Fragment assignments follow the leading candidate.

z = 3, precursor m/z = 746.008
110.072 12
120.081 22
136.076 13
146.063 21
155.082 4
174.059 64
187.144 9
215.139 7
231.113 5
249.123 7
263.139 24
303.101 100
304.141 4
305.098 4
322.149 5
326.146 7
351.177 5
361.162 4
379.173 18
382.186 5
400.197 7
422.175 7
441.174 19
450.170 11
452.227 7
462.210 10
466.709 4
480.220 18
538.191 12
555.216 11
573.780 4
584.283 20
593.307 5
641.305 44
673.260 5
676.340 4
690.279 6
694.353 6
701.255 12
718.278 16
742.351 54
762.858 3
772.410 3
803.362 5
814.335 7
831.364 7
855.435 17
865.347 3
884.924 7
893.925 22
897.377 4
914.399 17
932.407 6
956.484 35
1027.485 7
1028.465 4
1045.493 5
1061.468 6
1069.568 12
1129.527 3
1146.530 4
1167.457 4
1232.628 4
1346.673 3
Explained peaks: y2 +PF = 263.139; y3 +H = 400.197; y5 +PS = 584.283; y6 +G = 641.305; y7 +T = 742.351; y8 +I = 855.435; y9 +T = 956.484; y10 +L = 1069.568; y11 +Y = 1232.628; y12 +N = 1346.673; y17^2+ = 893.925; b1 +[Acetyl]-M = 174.059; b2 +E = 303.101; b3 +F = 450.170; y3-H2O = 382.186; y17-H2O^2+ = 884.924; a1 = 146.063; a3 = 422.175; internal PG = 155.082; internal LT-CO = 187.144; internal LT = 215.139; internal PSH-H2O = 304.141; internal PSH = 322.149; internal PGGN = 326.146; internal GPSH = 379.173; internal PGGND = 441.174; internal PGGNDN = 555.216; Imm-H = 110.072; Imm-F = 120.081; Imm-Y = 136.076
Call: [Acetyl]-MEFPGGNDNYLTITGPSHPF 0.99
Modified residues: acetylation on the N-terminus; Chemical formula: C101H142N24O32S; Matched intensity: 73%; Bond coverage: 13 of 19; Protein: TOX high mobility group box family member 4 (TOX4, O94842); Location: 1-20; Neutral mass: 2235.002 Da; Order not fixed by the main ion series: P4-D8, P16-S17, P19-F20

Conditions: This one is from Homo sapiens. Fragmentation: HCD.